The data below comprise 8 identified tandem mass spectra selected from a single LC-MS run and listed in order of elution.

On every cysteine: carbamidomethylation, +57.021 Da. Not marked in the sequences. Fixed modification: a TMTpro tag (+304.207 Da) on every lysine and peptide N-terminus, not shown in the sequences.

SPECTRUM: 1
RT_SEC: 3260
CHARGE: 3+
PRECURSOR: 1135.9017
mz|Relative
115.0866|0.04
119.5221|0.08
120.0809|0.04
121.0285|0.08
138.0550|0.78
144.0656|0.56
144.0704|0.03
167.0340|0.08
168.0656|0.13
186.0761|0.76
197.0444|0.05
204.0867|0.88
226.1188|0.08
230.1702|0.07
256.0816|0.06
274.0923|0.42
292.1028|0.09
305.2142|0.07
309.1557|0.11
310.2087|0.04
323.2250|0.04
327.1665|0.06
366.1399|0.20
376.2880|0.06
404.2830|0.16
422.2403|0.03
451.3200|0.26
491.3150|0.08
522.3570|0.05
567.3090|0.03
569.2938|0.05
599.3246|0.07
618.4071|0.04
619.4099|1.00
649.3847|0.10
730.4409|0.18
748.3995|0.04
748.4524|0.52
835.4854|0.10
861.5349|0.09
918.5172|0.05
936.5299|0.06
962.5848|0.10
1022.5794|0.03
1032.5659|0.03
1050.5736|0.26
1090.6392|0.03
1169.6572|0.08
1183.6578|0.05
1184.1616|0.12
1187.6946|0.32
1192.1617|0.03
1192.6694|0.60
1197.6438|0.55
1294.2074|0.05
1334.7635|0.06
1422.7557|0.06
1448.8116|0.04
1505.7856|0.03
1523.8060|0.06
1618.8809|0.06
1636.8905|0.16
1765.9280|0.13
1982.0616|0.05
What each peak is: {"y1 +K": 451.3200, "y2 +A": 522.3570, "y3 +P": 619.4099, "y3^2+": 310.2087, "y5 +IE": 861.5349, "y6 +T": 962.5848, "y7 +Q": 1090.6392, "y8 +P": 1187.6946, "y9 +F": 1334.7635, "y10 +N": 1448.8116, "b1 +V": 404.2830, "b2 +S": 491.3150, "b4 +GT": 649.3847, "b5 +V": 748.4524, "b6 +S": 835.4854, "b7 +T": 936.5299, "b8 +N": 1050.5736, "b9 +F": 1197.6438, "b11 +PQ": 1422.7557, "b12 +T": 1523.8060, "b13 +I": 1636.8905, "b14 +E": 1765.9280, "b5-H2O": 730.4409, "b7-H2O": 918.5172, "b8-H2O": 1032.5659, "b12-H2O": 1505.7856, "b13-H2O": 1618.8809, "a1": 376.2880, "a8": 1022.5794, "ox HexNAc fragment": 138.0550, "ox HexNAc fragment": 144.0656, "ox HexNAc-2H2O": 168.0656, "ox HexNAc-H2O": 186.0761, "ox HexNAc": 204.0867, "ox NeuAc-H2O": 274.0923, "ox NeuAc": 292.1028, "ox HexHexNAc": 366.1399, "Y0^2+": 1192.6694, "Y1^2+": 1294.2074, "int(PQ)": 226.1188, "int(PQT-H2O)": 309.1557, "int(PQT)": 327.1665, "int(PQTIE)": 569.2938, "Imm-F": 120.0809, "whole tag": 305.2142}
Proposed sequence: VSGTVSTNFPQTIEPAK + O-linked sugar of composition HexNAc2Hex2NeuAc1 (+1021.360 Da) (site open), probability 90%
Observed mass: 3404.683 Da

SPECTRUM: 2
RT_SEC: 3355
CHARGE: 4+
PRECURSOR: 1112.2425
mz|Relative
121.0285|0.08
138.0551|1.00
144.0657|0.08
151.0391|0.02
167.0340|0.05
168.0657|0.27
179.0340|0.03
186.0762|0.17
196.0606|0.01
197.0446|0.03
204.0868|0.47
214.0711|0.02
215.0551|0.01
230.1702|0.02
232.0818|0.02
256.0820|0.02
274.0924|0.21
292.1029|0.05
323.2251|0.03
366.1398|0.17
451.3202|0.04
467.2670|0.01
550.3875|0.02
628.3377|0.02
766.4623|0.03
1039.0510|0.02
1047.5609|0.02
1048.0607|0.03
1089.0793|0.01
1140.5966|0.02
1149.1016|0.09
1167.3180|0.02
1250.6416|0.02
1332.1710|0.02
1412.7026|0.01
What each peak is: {"y1 +K": 451.3202, "y2 +V": 550.3875, "y4 +SE": 766.4623, "b3 +EGH": 628.3377, "ox HexNAc fragment": 138.0551, "ox HexNAc fragment": 144.0657, "ox HexNAc-2H2O": 168.0657, "ox HexNAc-H2O": 186.0762, "ox HexNAc": 204.0868, "ox NeuAc-H2O": 274.0924, "ox NeuAc": 292.1029, "ox HexHexNAc": 366.1398, "Y0^2+": 1047.5609, "Y1^2+": 1149.1016, "Y2^2+": 1250.6416, "Y4^2+": 1412.7026, "Y0^2+ 13C": 1048.0607}
Proposed sequence: EGHFYYNISEVK carrying about 2352 Da of N-glycan of unsettled composition, probability 90%
Observed mass: 4444.941 Da

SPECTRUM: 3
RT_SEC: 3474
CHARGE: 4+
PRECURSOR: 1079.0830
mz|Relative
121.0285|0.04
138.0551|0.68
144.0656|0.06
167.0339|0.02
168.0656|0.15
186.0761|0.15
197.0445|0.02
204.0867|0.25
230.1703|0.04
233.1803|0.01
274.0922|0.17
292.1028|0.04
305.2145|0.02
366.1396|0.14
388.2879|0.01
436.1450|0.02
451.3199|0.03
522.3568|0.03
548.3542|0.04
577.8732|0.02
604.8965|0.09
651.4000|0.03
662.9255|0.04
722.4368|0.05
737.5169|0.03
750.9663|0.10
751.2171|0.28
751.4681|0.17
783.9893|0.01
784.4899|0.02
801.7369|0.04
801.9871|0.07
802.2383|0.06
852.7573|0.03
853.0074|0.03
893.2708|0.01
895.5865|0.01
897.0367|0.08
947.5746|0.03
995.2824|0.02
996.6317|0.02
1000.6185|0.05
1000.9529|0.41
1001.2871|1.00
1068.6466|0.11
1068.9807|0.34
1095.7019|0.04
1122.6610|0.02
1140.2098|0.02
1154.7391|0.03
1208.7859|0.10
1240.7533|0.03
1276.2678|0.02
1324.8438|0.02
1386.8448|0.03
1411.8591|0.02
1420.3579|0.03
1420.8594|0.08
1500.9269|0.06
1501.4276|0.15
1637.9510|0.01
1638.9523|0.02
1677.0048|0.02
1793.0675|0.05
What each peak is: {"y1 +K": 451.3199, "y2 +A": 522.3568, "y3 +E": 651.4000, "y4 +A": 722.4368, "y5 +K": 1154.7391, "y5^2+": 577.8732, "y7 +GI": 1324.8438, "y7^2+": 662.9255, "y9^2+ +IE": 783.9893, "y11 +PE": 1793.0675, "y11^2+": 897.0367, "b1 +K": 737.5169, "b3 +SA": 895.5865, "b4 +T": 996.6317, "b5 +V": 1095.7019, "b5^2+": 548.3542, "b6 +I": 1208.7859, "b6^2+": 604.8965, "b10": 1677.0048, "b13^2+ +GIK": 1140.2098, "ox HexNAc fragment": 138.0551, "ox HexNAc fragment": 144.0656, "ox HexNAc-2H2O": 168.0656, "ox HexNAc-H2O": 186.0761, "ox HexNAc": 204.0867, "ox NeuAc-H2O": 274.0922, "ox NeuAc": 292.1028, "ox HexHexNAc": 366.1396, "Y0^4+": 750.9663, "Y1^4+": 801.7369, "Y0^3+": 1000.9529, "Y1^3+": 1068.6466, "Y0^2+": 1500.9269, "whole tag": 305.2145, "Y0^4+ 13C": 751.2171, "Y0^4+ 13C2": 751.4681, "y9^2+ 13C": 784.4899, "Y1^4+ 13C": 801.9871, "Y1^4+ 13C2": 802.2383, "Y0^3+ 13C": 1001.2871, "Y1^3+ 13C": 1068.9807, "Y0^2+ 13C": 1501.4276}
Proposed sequence: KSATVIPEIEGIKAEAK, carrying O-linked sugar of composition HexNAc2Hex2NeuAc2 (+1312.455 Da) at an undetermined site, probability 90%
Observed mass: 4312.303 Da

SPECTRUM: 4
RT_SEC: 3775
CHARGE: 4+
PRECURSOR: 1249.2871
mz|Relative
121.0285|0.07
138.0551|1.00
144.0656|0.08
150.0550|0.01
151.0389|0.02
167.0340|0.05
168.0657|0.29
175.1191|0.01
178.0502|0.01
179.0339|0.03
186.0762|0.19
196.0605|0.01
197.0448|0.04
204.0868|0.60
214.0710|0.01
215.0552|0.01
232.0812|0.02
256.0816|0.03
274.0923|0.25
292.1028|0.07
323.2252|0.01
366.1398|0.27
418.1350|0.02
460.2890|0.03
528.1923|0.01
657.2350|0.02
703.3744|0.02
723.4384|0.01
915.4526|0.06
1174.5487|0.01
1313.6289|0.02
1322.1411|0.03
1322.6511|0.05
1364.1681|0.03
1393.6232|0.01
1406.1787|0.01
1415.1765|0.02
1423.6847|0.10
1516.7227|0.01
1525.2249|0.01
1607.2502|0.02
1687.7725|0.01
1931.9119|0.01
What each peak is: {"y1 +R": 175.1191, "y4 +TAI": 460.2890, "y6 +QD": 703.3744, "y8 +PD": 915.4526, "y10 +CV": 1174.5487, "b4": 723.4384, "ox HexNAc fragment": 138.0551, "ox HexNAc fragment": 144.0656, "ox HexNAc-2H2O": 168.0657, "ox HexNAc-H2O": 186.0762, "ox HexNAc": 204.0868, "ox HexHexNAc": 366.1398, "ox Hex2HexNAc": 528.1923, "Y0^2+": 1322.1411, "Y1^2+": 1423.6847, "Y2^2+": 1525.2249, "Y0^2+ 13C": 1322.6511}
Proposed sequence: GLTFQQNASSMCVPDQDTAIR plus an N-glycan near 2351 Da; its composition is open, probability 90%
Observed mass: 4993.119 Da

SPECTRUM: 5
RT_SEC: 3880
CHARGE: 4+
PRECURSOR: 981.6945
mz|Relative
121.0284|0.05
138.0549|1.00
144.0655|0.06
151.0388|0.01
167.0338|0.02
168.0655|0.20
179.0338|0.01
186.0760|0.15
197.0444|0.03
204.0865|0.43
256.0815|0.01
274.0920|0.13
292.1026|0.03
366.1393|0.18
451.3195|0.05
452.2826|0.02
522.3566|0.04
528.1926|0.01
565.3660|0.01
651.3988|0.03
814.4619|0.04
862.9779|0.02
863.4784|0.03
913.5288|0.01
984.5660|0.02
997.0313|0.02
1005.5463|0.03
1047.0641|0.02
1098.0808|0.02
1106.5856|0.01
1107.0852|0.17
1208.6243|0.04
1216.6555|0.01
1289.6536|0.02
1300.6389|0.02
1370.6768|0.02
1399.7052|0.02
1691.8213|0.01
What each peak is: {"y1 +K": 451.3195, "y2 +A": 522.3566, "y3 +E": 651.3988, "y4 +Y": 814.4619, "y5 +V": 913.5288, "y6 +A": 984.5660, "y8 +TM": 1216.6555, "b1 +F": 452.2826, "b2 +L": 565.3660, "ox HexNAc fragment": 138.0549, "ox HexNAc fragment": 144.0655, "ox HexNAc-2H2O": 168.0655, "ox HexNAc-H2O": 186.0760, "ox HexNAc": 204.0865, "ox NeuAc-H2O": 274.0920, "ox NeuAc": 292.1026, "ox HexHexNAc": 366.1393, "ox Hex2HexNAc": 528.1926, "Y0^2+": 1005.5463, "Y1^2+": 1107.0852, "Y2^2+": 1208.6243, "Y3^2+": 1289.6536, "Y4^2+": 1370.6768}
Proposed sequence: FLN(HexNAc4Hex5NeuAc1)DTMAVYEAK, probability 90%
Chemical formula: C152[13C]14H265N21[15N]4O79S | Intensity explained: 89% | Protein: Kallistatin (SERPINA4, P29622) | Protein's organism: Homo sapiens | Observed mass: 3922.749 Da

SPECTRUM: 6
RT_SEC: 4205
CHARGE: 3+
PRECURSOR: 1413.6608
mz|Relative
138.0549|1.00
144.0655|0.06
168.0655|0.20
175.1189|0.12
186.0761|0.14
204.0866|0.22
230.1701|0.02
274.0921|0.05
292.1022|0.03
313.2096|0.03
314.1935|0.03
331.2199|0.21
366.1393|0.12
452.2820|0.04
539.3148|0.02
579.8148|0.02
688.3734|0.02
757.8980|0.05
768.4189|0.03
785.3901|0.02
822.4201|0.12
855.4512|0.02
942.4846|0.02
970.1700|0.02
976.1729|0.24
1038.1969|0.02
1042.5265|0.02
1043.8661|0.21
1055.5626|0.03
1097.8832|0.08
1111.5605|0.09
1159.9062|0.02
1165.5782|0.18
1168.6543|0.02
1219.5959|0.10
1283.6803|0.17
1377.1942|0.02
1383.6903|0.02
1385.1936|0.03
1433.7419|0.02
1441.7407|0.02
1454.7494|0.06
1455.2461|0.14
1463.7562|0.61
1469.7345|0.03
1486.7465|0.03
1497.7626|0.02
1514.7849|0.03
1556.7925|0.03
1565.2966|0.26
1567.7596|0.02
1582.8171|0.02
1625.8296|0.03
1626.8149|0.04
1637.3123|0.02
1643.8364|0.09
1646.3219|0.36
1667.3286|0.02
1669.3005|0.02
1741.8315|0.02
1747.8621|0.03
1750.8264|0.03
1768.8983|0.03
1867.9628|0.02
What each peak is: {"y1 +R": 175.1189, "y2 +R": 331.2199, "y5 +EID": 688.3734, "y10^2+": 579.8148, "y14": 1514.7849, "y14^2+": 757.8980, "y15 +E": 1643.8364, "y15^2+": 822.4201, "b1 +F": 452.2820, "b2 +S": 539.3148, "b5 +GTA": 768.4189, "b6 +S": 855.4512, "b7 +S": 942.4846, "b8 +I": 1055.5626, "b9 +I": 1168.6543, "b10 +D": 1283.6803, "b12 +EG": 1469.7345, "b13 +L": 1582.8171, "b15 +GE": 1768.8983, "b16 +V": 1867.9628, "y2-H2O": 313.2096, "y2-NH3": 314.1935, "y6-NH3": 785.3901, "y9-NH3": 1042.5265, "y14-NH3": 1497.7626, "y15-H2O": 1625.8296, "y15-NH3": 1626.8149, "y16-NH3": 1741.8315, "a12": 1441.7407, "ox HexNAc fragment": 138.0549, "ox HexNAc fragment": 144.0655, "ox HexNAc-2H2O": 168.0655, "ox HexNAc-H2O": 186.0761, "ox HexNAc": 204.0866, "ox NeuAc-H2O": 274.0921, "ox NeuAc": 292.1022, "ox HexHexNAc": 366.1393, "Y0^3+": 976.1729, "Y1^3+": 1043.8661, "Y0^2+": 1463.7562, "Y1^2+": 1565.2966}
Proposed sequence: FSGTASSIIDEGLGEVGTVNEIDRR with O-linked sugar of composition HexNAc2Hex2NeuAc2 (+1312.455 Da); the site is not settled, probability 90%
Observed mass: 4237.961 Da

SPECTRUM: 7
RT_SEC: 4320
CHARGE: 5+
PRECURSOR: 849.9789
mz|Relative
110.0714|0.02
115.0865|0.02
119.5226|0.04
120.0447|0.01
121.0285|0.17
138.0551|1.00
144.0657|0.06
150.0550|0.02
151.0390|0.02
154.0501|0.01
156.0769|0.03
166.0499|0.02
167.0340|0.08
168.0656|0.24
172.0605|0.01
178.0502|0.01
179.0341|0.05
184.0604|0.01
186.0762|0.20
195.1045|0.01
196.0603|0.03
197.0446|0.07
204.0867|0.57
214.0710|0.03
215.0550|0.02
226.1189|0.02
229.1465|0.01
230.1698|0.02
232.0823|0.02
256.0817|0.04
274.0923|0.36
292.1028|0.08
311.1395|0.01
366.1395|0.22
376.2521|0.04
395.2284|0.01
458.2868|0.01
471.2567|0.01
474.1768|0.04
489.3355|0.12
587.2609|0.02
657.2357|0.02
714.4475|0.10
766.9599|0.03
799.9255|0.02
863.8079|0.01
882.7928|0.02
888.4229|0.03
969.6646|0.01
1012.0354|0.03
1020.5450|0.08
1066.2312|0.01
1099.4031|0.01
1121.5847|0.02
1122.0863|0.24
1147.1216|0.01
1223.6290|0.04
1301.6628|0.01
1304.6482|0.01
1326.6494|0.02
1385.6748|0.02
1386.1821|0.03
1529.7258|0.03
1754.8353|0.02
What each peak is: {"y1 +H": 156.0769, "y4 +GCT": 474.1768, "y5 +L": 587.2609, "y8 +TSL": 888.4229, "y12": 1326.6494, "b1 +A": 376.2521, "b2 +L": 489.3355, "b4 +PQ": 714.4475, "ox HexNAc fragment": 138.0551, "ox HexNAc fragment": 144.0657, "ox HexNAc-2H2O": 168.0656, "ox HexNAc-H2O": 186.0762, "ox HexNAc": 204.0867, "ox NeuAc-H2O": 274.0923, "ox NeuAc": 292.1028, "ox HexHexNAc": 366.1395, "ox HexHexNAcNeuAc": 657.2357, "Y0^2+": 1020.5450, "Y1^2+": 1122.0863, "Y2^2+": 1223.6290, "Y3^2+": 1304.6482, "Y4^2+": 1385.6748, "int(PQ)": 226.1189, "Imm-H": 110.0714, "Y4^2+ 13C": 1386.1821}
Proposed sequence: ALPQPQN(HexNAc4Hex5NeuAc2)VTSLLGCTH with an M+1 precursor, probability 90%
Chemical formula: C166[13C]7H283N29[15N]2O88S | Intensity explained: 78% | Protein: Hemopexin (HPX, P02790) | Protein's organism: Homo sapiens | Observed mass: 4244.858 Da (M+1 peak)

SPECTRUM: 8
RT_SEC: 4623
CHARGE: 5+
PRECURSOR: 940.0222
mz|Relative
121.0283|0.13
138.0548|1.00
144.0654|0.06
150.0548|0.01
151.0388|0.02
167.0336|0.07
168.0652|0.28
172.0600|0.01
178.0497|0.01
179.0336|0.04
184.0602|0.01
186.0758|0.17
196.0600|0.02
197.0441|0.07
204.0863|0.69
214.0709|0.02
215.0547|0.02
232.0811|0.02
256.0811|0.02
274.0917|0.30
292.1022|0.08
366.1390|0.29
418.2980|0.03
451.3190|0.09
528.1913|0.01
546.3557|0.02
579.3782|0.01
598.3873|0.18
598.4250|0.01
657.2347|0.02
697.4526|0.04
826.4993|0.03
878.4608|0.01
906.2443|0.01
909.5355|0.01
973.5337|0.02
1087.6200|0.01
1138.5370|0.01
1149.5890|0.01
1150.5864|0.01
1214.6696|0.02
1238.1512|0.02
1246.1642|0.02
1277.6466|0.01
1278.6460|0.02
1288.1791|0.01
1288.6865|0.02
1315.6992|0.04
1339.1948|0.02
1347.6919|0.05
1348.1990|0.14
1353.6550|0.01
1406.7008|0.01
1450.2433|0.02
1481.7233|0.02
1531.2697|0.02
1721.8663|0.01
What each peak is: {"y1 +K": 451.3190, "y2 +F": 598.3873, "y3 +V": 697.4526, "y4 +E": 826.4993, "y5 +M(ox)": 973.5337, "y7 +QL": 1214.6696, "b1 +L": 418.2980, "b3 +GA": 546.3557, "b8": 1149.5890, "b9 +Q": 1277.6466, "y5-CH4SO": 909.5355, "ox HexNAc fragment": 138.0548, "ox HexNAc fragment": 144.0654, "ox HexNAc-2H2O": 168.0652, "ox HexNAc-H2O": 186.0758, "ox HexNAc": 204.0863, "ox NeuAc-H2O": 274.0917, "ox NeuAc": 292.1022, "ox HexHexNAc": 366.1390, "ox Hex2HexNAc": 528.1913, "ox HexHexNAcNeuAc": 657.2347, "Y0^2+": 1246.1642, "Y1^2+": 1347.6919, "b8 13C": 1150.5864, "b9 13C": 1278.6460, "Y1^2+ 13C": 1348.1990}
Proposed sequence: LGACN(HexNAc4Hex5NeuAc2)DTLQQLM(ox)EVFK, probability 90%
Chemical formula: C180[13C]14H317N29[15N]4O94S2 | Intensity explained: 83% | Protein: Antithrombin-III (SERPINC1, P01008) | Protein's organism: Homo sapiens | Observed mass: 4695.075 Da

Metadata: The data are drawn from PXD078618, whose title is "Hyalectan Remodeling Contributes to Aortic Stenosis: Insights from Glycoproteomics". The sample under study is from Homo sapiens. Experimental condition: material: aortic valve leaflet; extract: guanidine HCl extract, glycopeptide enriched (HILIC-Z); multiplexed groups: control valve, noncalcified and calcified regions of diseased valve, pooled reference. Protein cleavage by trypsin. Data were collected with HCD fragmentation on Orbitrap Ascend.